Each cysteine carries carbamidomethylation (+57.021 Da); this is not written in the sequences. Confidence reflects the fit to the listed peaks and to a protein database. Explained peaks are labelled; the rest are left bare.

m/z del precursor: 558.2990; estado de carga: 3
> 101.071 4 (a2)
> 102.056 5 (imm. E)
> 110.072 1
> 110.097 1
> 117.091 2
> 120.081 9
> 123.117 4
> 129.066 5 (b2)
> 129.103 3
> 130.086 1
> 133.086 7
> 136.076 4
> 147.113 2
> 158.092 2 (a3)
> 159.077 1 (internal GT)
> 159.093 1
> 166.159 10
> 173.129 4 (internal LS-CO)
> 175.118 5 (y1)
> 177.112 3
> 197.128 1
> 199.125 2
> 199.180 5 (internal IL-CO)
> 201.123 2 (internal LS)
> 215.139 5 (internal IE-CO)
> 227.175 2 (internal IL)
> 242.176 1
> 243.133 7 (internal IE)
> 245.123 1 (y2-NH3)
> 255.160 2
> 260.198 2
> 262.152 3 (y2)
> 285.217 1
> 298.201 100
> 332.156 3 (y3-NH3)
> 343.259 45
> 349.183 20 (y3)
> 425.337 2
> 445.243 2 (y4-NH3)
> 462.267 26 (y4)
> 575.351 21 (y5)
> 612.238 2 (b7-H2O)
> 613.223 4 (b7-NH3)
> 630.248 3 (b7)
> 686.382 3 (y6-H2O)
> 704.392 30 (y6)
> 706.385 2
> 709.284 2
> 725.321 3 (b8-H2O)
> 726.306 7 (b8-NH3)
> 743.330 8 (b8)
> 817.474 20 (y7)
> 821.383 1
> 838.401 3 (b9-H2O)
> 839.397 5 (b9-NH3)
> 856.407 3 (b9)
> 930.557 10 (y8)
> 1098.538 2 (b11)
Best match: GAGTDNNILIEILSSR
Probability correct: 0.99
PTMs: none
Chemical formula: C70H121N21O26
Calculated monoisotopic mass: 1671.8792 Da
Error: -2.4 ppm
Matched intensity: 52%
Cleavages seen: 10 of 15
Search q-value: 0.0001
Protein's organism: Danio rerio
Residues the ladder does not order: G1-A2, G3-N7

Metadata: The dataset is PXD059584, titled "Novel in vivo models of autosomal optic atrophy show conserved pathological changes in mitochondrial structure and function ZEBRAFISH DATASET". The sample was prepared from Danio rerio. Proteolytic enzyme: trypsin. Acquired on Q Exactive. The peak lists were processed by MaxQuant, which moves fragments of known charge to their 1+ m/z.